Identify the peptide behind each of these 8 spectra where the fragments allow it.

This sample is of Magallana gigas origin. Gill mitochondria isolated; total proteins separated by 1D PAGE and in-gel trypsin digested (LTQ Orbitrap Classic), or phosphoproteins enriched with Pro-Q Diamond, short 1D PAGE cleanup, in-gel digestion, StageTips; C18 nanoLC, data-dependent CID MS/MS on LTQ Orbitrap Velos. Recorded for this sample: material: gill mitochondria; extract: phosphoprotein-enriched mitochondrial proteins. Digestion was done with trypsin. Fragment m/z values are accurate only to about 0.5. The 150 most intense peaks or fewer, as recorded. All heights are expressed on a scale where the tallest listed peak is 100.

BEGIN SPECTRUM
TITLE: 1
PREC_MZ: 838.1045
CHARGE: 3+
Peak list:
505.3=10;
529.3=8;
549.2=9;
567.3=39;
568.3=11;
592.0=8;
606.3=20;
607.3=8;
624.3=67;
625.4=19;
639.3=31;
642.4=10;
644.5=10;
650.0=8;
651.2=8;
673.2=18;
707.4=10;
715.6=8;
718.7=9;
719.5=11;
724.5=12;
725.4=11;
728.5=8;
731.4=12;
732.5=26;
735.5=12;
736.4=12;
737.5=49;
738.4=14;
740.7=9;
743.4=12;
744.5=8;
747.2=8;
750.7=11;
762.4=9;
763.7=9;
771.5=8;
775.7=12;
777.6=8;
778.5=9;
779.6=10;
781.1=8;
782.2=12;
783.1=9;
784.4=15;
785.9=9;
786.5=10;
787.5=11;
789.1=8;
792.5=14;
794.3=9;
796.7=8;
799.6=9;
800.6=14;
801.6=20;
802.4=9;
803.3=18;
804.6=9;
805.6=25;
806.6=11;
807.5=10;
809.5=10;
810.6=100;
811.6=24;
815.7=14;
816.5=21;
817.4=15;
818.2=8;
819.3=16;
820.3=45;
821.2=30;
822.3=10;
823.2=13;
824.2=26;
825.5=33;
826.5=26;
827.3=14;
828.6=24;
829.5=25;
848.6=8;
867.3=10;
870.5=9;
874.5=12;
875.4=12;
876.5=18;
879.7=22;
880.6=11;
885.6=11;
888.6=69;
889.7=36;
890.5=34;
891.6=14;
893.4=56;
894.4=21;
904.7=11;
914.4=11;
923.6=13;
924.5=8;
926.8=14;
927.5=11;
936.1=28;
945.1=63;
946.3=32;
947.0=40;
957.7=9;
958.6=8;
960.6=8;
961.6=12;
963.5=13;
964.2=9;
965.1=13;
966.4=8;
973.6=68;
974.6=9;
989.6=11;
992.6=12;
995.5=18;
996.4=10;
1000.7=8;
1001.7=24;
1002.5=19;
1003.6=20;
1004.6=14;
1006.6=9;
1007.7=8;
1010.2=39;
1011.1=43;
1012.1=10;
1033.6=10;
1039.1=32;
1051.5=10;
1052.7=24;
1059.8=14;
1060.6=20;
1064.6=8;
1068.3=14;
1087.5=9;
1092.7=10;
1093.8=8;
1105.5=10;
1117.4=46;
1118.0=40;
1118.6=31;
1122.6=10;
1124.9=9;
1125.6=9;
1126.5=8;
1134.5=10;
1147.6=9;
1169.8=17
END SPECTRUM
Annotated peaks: 567.3 [y5]; 624.3 [y6 +G]; 737.5 [y7 +I]; 893.4 [y9 +GV]; 1006.6 [y10 +I]; 828.6 [y16^2+]; 885.6 [y18^2+ +GG]; 529.3 [b5]; 642.4 [b6 +L]; 743.4 [b7 +T]; 1105.5 [b11]; 810.6 [b16^2+]; 888.6 [b18^2+ +GV]; 945.1 [b19^2+ +I]; 973.6 [b20^2+ +G]; 1169.8 [b24^2+]; 568.3 [y5 isotope]; 625.4 [y6 isotope]; 738.4 [y7 isotope]; 894.4 [y9 isotope]
Putative peptide: LTNAELTGGTFSLSNIGVIGGTYAR, 0.90
Chemical formula: C110H178N30O37

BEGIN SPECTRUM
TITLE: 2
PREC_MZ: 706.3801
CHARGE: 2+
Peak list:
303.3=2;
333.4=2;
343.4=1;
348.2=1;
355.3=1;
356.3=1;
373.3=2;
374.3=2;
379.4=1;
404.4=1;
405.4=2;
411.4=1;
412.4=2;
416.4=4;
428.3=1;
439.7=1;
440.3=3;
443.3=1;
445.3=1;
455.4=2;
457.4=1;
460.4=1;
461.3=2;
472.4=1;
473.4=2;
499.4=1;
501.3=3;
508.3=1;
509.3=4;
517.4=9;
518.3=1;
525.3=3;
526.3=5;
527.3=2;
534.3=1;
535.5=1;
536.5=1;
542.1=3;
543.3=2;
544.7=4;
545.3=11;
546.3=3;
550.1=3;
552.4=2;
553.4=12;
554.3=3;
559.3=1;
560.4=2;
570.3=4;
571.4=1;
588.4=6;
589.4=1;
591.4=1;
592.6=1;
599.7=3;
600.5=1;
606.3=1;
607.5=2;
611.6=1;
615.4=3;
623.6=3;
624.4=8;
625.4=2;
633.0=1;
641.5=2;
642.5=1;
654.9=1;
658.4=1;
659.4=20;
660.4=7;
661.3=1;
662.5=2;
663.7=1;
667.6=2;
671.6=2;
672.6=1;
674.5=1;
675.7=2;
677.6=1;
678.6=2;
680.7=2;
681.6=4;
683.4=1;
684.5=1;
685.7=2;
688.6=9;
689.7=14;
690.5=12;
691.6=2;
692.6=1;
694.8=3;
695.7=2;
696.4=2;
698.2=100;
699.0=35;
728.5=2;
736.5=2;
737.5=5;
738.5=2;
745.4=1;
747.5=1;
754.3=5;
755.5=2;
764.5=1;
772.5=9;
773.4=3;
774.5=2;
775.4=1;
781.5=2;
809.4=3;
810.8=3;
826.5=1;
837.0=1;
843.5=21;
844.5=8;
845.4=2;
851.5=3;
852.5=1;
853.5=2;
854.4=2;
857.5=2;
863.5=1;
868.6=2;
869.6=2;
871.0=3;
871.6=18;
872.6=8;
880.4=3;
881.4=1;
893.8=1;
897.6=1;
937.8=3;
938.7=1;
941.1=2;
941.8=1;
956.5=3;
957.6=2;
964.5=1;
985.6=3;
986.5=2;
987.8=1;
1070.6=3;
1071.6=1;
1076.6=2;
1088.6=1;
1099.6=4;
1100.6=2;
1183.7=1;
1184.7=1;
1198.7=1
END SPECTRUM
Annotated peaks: nothing assigned
Putative peptide: no peptide assigned

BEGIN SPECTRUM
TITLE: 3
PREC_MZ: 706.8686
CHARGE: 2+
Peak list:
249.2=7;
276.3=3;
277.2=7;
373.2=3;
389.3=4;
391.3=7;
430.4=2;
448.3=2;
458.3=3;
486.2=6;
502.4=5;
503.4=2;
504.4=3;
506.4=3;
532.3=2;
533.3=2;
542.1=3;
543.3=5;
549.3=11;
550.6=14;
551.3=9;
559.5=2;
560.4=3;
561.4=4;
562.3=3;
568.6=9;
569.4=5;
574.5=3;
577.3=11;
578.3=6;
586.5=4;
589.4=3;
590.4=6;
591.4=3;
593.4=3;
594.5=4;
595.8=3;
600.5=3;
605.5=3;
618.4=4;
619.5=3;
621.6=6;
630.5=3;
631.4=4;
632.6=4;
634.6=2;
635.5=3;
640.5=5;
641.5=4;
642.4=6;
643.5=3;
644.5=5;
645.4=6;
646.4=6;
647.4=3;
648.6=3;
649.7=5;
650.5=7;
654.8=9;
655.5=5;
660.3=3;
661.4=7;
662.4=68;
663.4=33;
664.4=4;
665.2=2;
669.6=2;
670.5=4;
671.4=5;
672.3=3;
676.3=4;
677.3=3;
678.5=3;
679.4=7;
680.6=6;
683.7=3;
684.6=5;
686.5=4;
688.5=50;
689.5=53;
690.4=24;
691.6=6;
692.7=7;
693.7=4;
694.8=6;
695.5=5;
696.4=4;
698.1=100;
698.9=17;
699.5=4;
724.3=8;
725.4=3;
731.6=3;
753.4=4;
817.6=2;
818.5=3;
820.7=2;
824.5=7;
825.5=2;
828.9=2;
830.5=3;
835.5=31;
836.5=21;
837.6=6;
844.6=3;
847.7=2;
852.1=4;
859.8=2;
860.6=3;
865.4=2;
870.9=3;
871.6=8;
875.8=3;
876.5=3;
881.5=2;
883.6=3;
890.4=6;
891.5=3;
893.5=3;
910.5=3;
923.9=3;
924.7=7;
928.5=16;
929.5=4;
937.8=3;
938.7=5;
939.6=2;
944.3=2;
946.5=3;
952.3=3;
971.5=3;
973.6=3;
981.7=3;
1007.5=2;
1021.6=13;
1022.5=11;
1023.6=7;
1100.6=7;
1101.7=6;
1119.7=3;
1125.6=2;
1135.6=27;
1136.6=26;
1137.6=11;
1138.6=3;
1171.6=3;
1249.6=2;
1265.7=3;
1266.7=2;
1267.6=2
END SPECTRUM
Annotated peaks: nothing assigned
Putative peptide: unidentified

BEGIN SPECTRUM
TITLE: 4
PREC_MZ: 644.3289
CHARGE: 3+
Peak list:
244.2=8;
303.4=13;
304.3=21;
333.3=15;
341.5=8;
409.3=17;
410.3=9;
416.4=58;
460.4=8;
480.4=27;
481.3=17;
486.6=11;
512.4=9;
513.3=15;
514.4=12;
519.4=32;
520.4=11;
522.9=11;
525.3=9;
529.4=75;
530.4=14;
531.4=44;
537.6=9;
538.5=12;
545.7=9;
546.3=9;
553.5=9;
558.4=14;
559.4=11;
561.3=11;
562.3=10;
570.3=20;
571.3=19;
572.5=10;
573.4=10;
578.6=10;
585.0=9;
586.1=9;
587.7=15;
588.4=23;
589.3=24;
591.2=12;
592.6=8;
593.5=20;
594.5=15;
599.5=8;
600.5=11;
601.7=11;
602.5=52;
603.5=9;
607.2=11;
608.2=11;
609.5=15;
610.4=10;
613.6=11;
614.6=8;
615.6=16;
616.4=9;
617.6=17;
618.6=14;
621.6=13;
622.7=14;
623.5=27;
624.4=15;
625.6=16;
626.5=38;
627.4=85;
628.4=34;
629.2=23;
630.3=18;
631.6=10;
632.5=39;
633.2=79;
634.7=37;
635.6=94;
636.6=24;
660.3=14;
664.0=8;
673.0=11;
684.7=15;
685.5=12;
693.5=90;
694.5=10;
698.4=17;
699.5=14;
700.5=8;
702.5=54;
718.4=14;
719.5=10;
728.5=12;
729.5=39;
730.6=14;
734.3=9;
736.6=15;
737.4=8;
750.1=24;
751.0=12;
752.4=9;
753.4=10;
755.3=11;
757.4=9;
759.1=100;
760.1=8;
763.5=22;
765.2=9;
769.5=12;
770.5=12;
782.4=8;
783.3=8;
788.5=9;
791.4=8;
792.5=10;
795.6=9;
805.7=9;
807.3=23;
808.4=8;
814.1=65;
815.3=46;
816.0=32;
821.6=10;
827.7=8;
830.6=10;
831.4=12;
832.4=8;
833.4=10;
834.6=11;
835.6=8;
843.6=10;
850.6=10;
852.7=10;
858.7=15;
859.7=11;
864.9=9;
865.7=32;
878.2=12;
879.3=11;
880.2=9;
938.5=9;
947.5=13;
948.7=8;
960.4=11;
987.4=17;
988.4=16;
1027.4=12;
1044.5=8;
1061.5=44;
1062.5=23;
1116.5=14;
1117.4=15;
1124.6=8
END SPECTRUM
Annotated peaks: nothing assigned
Putative peptide: unassigned

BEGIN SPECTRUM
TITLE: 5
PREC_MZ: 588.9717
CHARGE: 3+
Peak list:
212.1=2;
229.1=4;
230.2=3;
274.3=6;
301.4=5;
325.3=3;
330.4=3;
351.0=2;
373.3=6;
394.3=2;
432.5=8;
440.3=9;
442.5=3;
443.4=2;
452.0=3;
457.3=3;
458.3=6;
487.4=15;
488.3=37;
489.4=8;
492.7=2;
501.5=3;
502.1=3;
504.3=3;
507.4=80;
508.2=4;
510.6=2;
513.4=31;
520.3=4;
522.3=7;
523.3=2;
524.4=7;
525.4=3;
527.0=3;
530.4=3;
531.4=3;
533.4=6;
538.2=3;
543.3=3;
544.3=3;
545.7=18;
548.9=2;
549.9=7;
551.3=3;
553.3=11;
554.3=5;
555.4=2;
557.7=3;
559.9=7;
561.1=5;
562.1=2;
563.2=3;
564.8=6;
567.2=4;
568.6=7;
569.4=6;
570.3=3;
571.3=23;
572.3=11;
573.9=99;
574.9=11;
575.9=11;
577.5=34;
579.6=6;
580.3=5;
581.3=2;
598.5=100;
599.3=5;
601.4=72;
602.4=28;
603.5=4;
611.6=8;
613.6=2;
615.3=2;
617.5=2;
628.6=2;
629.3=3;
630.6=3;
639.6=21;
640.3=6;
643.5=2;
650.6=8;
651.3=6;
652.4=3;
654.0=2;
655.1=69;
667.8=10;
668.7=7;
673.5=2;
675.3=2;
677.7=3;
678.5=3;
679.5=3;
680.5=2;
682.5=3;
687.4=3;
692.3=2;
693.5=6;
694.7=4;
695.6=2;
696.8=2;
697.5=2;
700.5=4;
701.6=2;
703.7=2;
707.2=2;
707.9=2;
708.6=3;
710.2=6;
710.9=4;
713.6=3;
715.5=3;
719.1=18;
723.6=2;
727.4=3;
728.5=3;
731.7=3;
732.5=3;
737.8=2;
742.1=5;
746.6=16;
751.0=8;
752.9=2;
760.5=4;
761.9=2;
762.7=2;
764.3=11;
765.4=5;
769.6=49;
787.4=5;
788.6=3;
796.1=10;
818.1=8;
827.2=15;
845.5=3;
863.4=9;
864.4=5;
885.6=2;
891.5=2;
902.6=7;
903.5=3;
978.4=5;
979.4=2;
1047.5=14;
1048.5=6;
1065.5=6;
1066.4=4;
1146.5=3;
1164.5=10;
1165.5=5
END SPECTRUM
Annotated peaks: nothing assigned
Putative peptide: unknown

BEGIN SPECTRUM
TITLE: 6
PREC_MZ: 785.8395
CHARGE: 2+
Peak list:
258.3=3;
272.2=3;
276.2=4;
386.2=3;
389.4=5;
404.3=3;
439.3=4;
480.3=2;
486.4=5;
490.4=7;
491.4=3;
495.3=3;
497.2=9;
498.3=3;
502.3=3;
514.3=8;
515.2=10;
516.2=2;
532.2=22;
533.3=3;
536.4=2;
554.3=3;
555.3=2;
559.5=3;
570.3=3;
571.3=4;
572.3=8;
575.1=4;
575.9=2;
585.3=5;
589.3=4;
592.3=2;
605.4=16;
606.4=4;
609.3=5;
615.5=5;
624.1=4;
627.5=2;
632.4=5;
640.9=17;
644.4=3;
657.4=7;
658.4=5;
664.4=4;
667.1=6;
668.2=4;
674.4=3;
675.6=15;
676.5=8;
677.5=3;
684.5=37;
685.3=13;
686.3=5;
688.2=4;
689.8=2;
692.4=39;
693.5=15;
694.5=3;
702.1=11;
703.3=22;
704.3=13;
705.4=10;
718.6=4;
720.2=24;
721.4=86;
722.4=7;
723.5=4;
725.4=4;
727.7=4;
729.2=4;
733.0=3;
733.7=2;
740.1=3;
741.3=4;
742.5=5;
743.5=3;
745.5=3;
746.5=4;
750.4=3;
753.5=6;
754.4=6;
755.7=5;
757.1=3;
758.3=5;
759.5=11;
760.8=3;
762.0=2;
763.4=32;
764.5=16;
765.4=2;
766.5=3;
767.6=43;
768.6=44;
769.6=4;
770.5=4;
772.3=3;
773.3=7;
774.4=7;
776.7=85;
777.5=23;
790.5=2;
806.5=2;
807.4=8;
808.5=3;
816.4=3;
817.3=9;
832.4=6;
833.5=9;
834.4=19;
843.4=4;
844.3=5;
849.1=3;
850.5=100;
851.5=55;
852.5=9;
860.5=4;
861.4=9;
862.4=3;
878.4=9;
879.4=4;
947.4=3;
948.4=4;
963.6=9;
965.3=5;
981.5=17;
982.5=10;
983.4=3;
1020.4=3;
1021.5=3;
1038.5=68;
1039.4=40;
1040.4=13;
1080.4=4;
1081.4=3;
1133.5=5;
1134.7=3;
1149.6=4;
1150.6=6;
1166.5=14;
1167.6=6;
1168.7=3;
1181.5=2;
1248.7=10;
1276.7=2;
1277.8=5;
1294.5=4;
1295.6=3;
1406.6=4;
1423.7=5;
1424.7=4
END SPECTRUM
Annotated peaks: nothing assigned
Putative peptide: unassigned

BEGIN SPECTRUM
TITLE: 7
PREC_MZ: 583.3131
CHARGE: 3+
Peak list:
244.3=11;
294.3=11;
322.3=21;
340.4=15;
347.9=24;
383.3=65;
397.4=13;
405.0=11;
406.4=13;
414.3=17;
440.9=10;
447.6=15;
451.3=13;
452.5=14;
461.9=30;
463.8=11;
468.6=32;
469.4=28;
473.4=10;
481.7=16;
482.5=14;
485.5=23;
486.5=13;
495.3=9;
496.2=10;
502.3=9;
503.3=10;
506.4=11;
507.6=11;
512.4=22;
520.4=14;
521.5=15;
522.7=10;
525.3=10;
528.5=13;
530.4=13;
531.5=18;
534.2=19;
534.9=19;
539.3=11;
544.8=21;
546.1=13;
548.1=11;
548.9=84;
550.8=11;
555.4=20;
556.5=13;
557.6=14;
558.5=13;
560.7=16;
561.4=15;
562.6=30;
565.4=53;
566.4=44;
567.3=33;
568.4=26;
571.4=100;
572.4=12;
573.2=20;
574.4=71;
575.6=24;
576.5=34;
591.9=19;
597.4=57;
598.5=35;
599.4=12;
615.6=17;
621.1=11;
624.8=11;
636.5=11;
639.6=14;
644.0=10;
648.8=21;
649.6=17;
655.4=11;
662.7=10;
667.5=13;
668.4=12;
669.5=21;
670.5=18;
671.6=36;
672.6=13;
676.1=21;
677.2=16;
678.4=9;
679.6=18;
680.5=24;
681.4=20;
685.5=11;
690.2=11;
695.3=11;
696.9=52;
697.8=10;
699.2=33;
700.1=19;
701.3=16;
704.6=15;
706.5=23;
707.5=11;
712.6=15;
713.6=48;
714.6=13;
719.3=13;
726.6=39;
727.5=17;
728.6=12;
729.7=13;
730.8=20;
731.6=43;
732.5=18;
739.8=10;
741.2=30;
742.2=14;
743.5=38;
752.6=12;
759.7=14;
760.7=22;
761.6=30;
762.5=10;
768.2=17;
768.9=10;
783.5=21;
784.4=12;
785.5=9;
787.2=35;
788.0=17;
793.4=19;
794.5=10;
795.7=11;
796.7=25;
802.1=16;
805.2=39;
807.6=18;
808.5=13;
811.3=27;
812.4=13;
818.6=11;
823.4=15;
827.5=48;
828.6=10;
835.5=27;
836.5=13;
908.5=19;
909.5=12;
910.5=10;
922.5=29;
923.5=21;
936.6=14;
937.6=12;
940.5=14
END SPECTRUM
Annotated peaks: nothing assigned
Putative peptide: unidentified

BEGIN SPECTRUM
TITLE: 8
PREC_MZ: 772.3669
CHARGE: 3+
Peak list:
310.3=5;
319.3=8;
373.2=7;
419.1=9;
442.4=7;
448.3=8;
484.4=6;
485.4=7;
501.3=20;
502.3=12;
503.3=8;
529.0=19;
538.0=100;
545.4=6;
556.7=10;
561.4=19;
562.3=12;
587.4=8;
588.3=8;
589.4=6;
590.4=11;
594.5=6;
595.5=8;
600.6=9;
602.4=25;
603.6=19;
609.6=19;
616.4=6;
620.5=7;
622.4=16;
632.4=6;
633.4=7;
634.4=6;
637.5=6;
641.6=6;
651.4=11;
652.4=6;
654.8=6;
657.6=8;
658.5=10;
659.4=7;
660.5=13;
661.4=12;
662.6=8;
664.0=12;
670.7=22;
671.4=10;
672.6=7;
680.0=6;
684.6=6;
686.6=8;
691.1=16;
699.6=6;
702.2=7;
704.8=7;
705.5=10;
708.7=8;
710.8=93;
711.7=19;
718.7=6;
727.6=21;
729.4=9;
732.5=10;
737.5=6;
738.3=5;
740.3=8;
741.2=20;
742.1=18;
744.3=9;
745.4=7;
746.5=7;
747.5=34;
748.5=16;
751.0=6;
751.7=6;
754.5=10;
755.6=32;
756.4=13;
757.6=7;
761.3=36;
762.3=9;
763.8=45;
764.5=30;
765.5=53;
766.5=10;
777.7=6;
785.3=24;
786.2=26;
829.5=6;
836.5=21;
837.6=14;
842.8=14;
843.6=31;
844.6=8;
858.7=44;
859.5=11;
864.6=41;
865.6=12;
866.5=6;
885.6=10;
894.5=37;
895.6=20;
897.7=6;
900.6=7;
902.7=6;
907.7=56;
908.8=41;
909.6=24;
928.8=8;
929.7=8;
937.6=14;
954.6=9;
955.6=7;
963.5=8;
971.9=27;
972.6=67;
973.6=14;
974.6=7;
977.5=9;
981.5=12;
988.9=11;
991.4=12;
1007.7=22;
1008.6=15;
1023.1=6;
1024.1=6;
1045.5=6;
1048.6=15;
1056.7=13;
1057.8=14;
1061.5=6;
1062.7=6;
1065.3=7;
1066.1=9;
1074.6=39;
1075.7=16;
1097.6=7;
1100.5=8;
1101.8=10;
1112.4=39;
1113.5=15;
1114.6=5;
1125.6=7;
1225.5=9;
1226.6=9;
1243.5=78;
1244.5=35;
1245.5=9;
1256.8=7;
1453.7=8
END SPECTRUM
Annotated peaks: nothing assigned
Putative peptide: not identified